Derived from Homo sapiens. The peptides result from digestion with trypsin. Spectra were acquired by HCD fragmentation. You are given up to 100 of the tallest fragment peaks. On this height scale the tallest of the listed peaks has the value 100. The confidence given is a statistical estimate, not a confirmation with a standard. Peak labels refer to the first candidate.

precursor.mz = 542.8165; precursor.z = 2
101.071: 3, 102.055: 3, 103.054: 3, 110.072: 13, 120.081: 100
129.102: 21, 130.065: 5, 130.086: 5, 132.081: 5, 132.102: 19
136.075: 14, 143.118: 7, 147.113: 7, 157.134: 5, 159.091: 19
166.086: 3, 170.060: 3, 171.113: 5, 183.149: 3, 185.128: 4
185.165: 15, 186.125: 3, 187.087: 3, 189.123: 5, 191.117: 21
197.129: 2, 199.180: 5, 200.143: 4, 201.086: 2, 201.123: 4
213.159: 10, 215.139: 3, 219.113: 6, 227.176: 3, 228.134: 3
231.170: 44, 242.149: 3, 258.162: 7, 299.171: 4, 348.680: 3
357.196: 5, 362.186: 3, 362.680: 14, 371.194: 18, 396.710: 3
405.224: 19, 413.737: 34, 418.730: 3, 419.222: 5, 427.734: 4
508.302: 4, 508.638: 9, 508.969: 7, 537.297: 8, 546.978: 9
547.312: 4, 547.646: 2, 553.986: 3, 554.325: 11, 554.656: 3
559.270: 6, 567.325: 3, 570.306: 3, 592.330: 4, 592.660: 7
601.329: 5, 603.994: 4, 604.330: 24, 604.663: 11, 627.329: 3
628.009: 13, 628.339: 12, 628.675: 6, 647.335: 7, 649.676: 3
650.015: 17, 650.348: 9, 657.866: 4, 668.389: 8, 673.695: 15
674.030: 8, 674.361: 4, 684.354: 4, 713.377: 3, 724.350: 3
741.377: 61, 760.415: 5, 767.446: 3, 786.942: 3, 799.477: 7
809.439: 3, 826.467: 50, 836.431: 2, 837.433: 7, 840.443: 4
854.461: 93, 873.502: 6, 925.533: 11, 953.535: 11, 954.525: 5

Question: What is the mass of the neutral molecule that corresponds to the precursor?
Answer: Neutral mass = 2 × (m/z − 1.00728) = 1083.618 Da.

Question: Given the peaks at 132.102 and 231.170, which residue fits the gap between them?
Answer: A residue mass of 99.068, that of valine (V), matches the observed gap of 99.068.

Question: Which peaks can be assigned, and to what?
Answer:
  132.10 y1 +L
  231.17 y2 +V
  799.48 y7
  684.35 b5
  741.38 b6 +G
  371.19 b6²⁺
  854.46 b7 +I
  427.73 b7²⁺
  953.54 b8 +V
  213.16 y2-H2O
  724.35 b6-NH3
  362.19 b6-H2O²⁺
  362.68 b6-NH3²⁺
  837.43 b7-NH3
  418.73 b7-H2O²⁺
  419.22 b7-NH3²⁺
  258.16 a2
  826.47 a7
  925.53 a8
  101.07 immonium Q
  159.09 immonium W

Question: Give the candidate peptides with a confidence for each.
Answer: WVRQNGIVL (confidence 99%)

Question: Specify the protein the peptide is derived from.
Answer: 2-oxoglutarate dehydrogenase complex component E1 (OGDH, Q02218), residues 769 to 777.

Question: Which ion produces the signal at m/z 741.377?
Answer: At m/z 741.377: b6, corresponding to the first 6 residues (WVRQNG), charge 1+.

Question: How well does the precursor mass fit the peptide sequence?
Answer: The m/z calculates to 542.8167, so the error is -0.4 ppm.

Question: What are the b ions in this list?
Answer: b5, b6, b7 and b8.